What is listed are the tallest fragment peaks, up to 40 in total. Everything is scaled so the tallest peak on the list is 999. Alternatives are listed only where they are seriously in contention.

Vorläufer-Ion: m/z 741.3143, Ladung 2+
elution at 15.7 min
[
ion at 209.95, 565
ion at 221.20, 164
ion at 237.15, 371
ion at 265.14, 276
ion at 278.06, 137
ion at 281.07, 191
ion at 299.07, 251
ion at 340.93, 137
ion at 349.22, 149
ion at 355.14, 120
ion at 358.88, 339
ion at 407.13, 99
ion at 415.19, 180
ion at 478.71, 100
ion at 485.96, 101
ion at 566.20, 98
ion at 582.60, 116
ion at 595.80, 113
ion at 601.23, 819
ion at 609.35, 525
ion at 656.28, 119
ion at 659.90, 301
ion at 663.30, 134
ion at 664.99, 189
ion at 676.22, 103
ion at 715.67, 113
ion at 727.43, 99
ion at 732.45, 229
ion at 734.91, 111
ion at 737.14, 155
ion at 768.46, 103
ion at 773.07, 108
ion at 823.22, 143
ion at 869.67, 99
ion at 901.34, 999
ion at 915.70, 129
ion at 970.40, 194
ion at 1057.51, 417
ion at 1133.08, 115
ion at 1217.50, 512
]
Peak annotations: 237.15 is a2+; 265.14 is b2+; 278.06 is y2+; 349.22 is y3+; 407.13 is b3-H2O+; 485.96 is y8++; 609.35 is y10++; 659.90 is y11++; 663.30 is y6+; 732.45 is p-H2O++; 823.22 is y7+; 970.40 is y8+; 1057.51 is y9+; 1217.50 is y10+
Ranking:
  YTC(cam)SFC(cam)GKEAMK, secure
Modifications: carbamidomethylation on C3 and carbamidomethylation on C6
Formula: C62H96N16O20S3
Monoisotopic mass: 1480.6149 Da
Error: -0.6 ppm
Explained intensity: 39%
Bonds covered: 8 of 11
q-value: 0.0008
Protein: Large ribosomal subunit protein eL43 (rpl-37A, Q9U2A8)
Residues: 37-48
Measured neutral mass: 1480.614 Da
Order taken from the database: G7-E9, M11-K12

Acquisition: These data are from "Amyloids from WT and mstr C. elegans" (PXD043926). Source organism: Caenorhabditis elegans. Young adult worms homogenized in NP-40 lysis buffer, Benzonase-treated; insoluble pellet washed, amyloids recovered in water washes and salted out with 200 mM NaCl; trypsin and chymotrypsin digestion; Orbitrap Fusion Lumos LC-MS/MS. Conditions of this sample: strain: N2; genotype: wild type; material: whole worms; time: young adult; extract: amyloid enrichment (water-recovered, NaCl-precipitated insoluble fraction). The digest was prepared with trypsin. Precursors were fragmented using HCD; instrument: Orbitrap Fusion Lumos. Low-resolution MS/MS; allow 0.5 m/z on fragment masses.